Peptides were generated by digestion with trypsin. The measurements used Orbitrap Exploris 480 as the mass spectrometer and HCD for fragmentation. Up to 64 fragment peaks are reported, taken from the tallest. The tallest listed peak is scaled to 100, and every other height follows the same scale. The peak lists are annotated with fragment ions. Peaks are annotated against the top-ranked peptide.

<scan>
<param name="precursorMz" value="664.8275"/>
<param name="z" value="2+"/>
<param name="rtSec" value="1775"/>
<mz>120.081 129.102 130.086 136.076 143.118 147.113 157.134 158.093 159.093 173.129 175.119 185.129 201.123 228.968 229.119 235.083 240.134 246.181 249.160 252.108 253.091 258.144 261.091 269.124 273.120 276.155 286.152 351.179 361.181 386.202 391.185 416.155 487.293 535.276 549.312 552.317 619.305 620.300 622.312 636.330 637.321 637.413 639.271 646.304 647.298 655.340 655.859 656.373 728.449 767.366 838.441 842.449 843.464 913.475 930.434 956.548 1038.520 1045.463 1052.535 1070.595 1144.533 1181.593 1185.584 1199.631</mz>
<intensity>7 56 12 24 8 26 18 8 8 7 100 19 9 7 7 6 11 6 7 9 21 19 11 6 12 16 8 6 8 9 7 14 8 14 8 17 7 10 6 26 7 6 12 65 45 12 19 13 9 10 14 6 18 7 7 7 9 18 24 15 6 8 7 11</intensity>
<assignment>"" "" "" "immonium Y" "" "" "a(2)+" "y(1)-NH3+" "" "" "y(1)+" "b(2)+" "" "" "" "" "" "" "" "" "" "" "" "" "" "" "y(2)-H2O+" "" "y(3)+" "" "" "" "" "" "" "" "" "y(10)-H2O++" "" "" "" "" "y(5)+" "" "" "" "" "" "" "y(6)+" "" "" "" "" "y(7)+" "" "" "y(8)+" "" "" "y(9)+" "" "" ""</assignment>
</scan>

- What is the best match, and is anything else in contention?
  ALVDYKYDGER
Estimated probability: 0.98

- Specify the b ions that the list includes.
  b2.